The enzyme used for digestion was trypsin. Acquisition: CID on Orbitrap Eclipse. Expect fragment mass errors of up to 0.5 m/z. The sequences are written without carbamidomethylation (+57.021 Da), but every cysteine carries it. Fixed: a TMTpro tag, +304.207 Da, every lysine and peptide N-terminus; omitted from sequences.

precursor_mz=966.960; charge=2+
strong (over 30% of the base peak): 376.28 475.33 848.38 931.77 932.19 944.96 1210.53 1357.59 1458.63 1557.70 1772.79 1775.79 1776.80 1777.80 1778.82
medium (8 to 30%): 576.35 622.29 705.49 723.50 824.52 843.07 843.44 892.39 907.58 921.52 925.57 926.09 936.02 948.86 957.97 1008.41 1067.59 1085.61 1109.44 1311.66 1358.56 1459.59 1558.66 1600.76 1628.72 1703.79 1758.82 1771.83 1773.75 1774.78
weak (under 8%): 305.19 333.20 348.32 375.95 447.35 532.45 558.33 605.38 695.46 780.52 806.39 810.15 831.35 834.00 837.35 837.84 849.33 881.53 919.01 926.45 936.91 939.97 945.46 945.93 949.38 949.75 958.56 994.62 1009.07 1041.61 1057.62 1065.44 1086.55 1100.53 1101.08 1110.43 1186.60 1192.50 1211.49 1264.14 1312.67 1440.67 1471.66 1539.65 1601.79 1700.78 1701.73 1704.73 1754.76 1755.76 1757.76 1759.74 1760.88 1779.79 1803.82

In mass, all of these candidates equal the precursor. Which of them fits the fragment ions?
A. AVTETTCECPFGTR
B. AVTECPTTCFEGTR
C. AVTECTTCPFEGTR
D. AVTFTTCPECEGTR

Choice D (AVTFTTCPECEGTR). Matched b and y ions: 13 for A, 11 for B, 12 for C and 21 for D.

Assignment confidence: very high, 99%
Peak identities:
m/z 333.20: y3
m/z 348.32: a1
m/z 376.28: b1
m/z 447.35: a2
m/z 475.33: b2
m/z 558.33: b3-H2O
m/z 576.35: b3
m/z 622.29: y5
m/z 695.46: a4
m/z 705.49: b4-H2O
m/z 723.50: b4
m/z 824.52: b5
m/z 831.35: y7-NH3
m/z 848.38: y7
m/z 849.33: y7 isotope
m/z 907.58: b6-H2O
m/z 925.57: b6
m/z 957.97: prec-H2O 2+
m/z 1008.41: y8
m/z 1057.62: a7
m/z 1067.59: b7-H2O
m/z 1085.61: b7
m/z 1086.55: b7 isotope
m/z 1109.44: y9
m/z 1110.43: y9 isotope
m/z 1192.50: y10-H2O
m/z 1210.53: y10
m/z 1211.49: y10 isotope
m/z 1311.66: b9
m/z 1312.67: b9 isotope
m/z 1357.59: y11
m/z 1358.56: y11 isotope
m/z 1440.67: y12-H2O
m/z 1458.63: y12
m/z 1459.59: y12 isotope
m/z 1471.66: b10
m/z 1539.65: y13-H2O
m/z 1557.70: y13
m/z 1558.66: y13 isotope
m/z 1600.76: b11
m/z 1601.79: b11 isotope
m/z 1758.82: b13
m/z 1759.74: b13 isotope